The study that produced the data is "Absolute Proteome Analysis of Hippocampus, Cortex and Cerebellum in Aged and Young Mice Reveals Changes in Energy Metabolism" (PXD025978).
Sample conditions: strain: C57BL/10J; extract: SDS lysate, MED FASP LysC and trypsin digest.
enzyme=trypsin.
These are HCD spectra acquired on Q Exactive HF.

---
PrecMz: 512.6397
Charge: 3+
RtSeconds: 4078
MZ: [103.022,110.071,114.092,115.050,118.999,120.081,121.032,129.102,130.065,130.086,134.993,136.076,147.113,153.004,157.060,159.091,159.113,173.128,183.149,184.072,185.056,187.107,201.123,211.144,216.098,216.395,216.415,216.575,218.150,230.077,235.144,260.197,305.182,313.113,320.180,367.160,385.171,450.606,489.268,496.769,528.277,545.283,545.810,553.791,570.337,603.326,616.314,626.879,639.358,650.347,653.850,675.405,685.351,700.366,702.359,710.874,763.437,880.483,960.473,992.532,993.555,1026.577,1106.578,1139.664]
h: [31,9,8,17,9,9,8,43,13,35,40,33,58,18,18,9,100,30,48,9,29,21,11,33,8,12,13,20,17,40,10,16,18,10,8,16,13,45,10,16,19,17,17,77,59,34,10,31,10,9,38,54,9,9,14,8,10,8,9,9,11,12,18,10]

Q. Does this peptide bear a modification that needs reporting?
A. No, none to report.

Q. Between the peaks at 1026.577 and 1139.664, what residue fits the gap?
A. The step is 113.087; leucine or isoleucine (L/I) has residue mass 113.084 and matches it.

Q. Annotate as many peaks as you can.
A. {"147.113": "y1 +K", "260.197": "y2 +L", "1026.577": "y8", "1139.664": "y9 +I", "570.337": "y9²⁺", "626.879": "y10²⁺ +I", "675.405": "y11²⁺ +P", "450.606": "y11³⁺", "187.107": "b2 +SV", "129.102": "y1-H2O", "130.086": "y1-NH3", "159.113": "a2", "110.071": "imm(H)", "159.091": "imm(W)"}

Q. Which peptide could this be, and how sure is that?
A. SVPIISHSRWLLK 99%